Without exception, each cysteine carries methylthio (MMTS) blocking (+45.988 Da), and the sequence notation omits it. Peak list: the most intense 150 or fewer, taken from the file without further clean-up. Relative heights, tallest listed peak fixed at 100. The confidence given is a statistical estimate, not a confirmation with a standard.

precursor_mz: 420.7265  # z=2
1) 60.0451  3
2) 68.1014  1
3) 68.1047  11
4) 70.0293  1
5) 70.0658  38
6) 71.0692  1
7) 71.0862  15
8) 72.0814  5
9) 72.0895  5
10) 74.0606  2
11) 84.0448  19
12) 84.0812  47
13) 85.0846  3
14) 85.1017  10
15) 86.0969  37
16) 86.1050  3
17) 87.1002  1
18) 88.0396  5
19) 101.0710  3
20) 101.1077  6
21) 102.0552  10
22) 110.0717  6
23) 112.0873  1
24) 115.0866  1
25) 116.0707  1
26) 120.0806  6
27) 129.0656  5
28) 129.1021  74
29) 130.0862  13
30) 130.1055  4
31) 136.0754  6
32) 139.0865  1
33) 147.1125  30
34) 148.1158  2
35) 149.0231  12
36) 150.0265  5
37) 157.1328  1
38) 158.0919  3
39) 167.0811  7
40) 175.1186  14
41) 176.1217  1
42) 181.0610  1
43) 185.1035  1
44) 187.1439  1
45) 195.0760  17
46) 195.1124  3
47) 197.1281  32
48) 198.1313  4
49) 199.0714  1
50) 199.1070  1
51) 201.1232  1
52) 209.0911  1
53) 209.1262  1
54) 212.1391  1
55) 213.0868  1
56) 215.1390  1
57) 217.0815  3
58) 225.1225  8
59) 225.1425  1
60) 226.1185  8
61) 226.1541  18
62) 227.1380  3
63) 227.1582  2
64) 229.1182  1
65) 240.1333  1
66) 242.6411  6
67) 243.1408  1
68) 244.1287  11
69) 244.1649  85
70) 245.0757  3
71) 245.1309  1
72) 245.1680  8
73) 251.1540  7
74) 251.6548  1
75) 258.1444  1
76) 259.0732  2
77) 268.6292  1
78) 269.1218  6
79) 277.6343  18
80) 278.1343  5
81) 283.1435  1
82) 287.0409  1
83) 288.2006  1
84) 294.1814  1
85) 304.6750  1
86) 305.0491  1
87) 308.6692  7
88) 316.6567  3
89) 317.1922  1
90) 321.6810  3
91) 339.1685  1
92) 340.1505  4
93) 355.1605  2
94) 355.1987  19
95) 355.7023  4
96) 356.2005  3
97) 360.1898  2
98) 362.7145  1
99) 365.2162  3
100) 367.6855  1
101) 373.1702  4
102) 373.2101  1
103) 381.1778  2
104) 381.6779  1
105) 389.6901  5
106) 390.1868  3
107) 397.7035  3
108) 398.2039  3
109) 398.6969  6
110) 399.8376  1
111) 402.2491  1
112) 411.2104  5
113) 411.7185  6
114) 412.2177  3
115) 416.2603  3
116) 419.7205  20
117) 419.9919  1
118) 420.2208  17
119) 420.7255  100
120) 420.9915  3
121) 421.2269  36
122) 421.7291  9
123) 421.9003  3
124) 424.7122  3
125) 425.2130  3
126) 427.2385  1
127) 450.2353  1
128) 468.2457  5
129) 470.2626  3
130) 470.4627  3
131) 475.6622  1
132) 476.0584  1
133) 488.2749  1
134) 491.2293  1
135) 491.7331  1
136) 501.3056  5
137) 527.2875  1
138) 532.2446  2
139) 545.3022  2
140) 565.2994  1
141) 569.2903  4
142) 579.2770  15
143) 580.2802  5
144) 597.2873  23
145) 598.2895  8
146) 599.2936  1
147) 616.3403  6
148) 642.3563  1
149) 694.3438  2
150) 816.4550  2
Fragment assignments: 147.1125 = y1, 244.1649 = y2, 373.2101 = y3, 501.3056 = y4, 251.1540 = y4(2+), 616.3403 = y5, 308.6692 = y5(2+), 365.2162 = y6(2+), 225.1225 = b2, 340.1505 = b3, 468.2457 = b4, 597.2873 = b5, 694.3438 = b6, 129.1021 = y1-H2O, 130.0862 = y1-NH3, 226.1541 = y2-H2O, 227.1380 = y2-NH3, 355.1987 = y3-H2O, 242.6411 = y4-NH3(2+), 450.2353 = b4-H2O, 579.2770 = b5-H2O, 84.0448 = a1, 197.1281 = a2, 569.2903 = a5, 411.7185 = prec-H2O(2+), 420.7255 = prec(2+), 201.1232 = internal ID-CO, 229.1182 = internal ID, 240.1333 = internal KE-H2O, 244.1287 = internal DK, 258.1444 = internal KE, 355.1605 = internal DKE-H2O, 373.1702 = internal DKE, 70.0658 = P immonium, 84.0812 = K-NH3 immonium, 86.0969 = L/I immonium, 88.0396 = D immonium, 101.0710 = Q immonium, 101.1077 = K immonium, 102.0552 = E immonium, 71.0692 = P immonium M+1, 85.0846 = K-NH3 immonium M+1, 87.1002 = L/I immonium M+1, 130.1055 = y1-H2O M+1, 148.1158 = y1 M+1, 198.1313 = a2 M+1, 227.1582 = y2-H2O M+1, 243.1408 = y4-NH3(2+) M+1, 245.1309 = internal DK M+1, 245.1680 = y2 M+1, 251.6548 = y4(2+) M+1, 356.2005 = y3-H2O M+1, 412.2177 = prec-H2O(2+) M+1, 421.2269 = prec(2+) M+1, 421.7291 = prec(2+) M+2, 580.2802 = b5-H2O M+1, 598.2895 = b5 M+1, 599.2936 = b5 M+2
Match: (-17.03)-QIDKEPK, confident
Modified residues: cyclisation to pyroglutamate on the N-terminus; Source protein: PHD finger protein 3 (PHF3, Q92576); Precursor neutral mass: 839.438 Da

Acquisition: Biological source: Homo sapiens. Conditions of this sample: strain: HEK293T; material: cells (anti-FLAG immunoprecipitate); time: 48 h after transfection. The peptides come from proteins digested with trypsin. Instrument: Q Exactive; fragmentation: HCD.